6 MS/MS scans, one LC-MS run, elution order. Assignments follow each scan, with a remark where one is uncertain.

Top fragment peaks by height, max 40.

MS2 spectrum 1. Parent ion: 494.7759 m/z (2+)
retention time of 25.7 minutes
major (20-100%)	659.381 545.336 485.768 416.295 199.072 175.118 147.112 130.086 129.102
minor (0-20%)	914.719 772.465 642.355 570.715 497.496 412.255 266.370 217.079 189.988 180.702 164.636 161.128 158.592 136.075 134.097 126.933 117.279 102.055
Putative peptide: ESLNELRK (good, 95%)
Monoisotopic mass: 987.5349 Da
Precursor error: +2.4 ppm
Residues whose order the peaks leave open: E1-S2, L6-R7
Marked peaks: 102.06 [a1] | 129.10 [y1-H2O] | 130.09 [y1-NH3] | 147.11 [y1] | 199.07 [b2-H2O] | 217.08 [b2] | 416.30 [y3] | 485.77 [precursor-H2O(2+)] | 545.34 [y4] | 642.36 [y5-NH3] | 659.38 [y5] | 772.47 [y6]

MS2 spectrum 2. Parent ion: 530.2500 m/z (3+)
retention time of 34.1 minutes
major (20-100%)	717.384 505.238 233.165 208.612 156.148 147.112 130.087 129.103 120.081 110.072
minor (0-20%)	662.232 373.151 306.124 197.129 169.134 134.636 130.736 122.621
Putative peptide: unidentified

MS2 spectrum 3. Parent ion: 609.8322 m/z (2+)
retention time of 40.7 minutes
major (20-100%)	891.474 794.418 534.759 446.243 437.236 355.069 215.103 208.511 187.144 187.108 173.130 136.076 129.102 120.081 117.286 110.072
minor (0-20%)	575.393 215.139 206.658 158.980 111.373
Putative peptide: VDLPGSSTTLTK (good, 90%)
Monoisotopic mass: 1217.6503 Da
Precursor error: -0.4 ppm
Residues whose order the peaks leave open: V1-D2, G5-K12
Marked peaks: 129.10 [y1-H2O] | 187.11 [a2] | 187.14 [internal TL-CO] | 215.10 [b2] | 215.14 [internal TL] | 437.24 [y9-H2O(2+)] | 446.24 [y9(2+)] | 794.42 [y8] | 891.47 [y9]

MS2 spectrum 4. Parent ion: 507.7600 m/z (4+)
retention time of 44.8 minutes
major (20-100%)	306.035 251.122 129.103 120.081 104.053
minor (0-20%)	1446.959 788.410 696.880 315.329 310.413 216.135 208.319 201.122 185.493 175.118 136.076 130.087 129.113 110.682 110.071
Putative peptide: none found

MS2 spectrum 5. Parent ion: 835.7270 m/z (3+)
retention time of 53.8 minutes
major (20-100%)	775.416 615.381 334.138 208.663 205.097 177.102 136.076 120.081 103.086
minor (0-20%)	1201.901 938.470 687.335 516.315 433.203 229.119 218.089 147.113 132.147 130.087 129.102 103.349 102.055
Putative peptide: no peptide assigned

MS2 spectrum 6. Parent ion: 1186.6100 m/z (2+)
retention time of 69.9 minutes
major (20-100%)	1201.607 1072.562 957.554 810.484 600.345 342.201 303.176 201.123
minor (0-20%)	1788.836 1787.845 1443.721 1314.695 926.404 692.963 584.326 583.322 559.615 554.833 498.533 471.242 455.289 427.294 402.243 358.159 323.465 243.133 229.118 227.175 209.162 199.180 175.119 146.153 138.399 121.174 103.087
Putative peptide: unassigned
Some peaks fit a peptide that may have been co-isolated: LLDIESQEELEDFPLPTVQR/2 at m/z 1186.11, with 175.12 [y1] | 227.18 [b2] | 303.18 [y2] | 342.20 [b3] | 402.24 [y3] | 455.29 [b4] | 584.33 [b5] | 600.35 [y5] | 810.48 [y7] | 957.55 [y8]

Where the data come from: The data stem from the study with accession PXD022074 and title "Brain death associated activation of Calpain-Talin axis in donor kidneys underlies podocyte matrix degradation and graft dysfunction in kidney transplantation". Organism(s): Homo sapiens. Protease for the digest: trypsin. For these measurements the instrument was Q Exactive HF.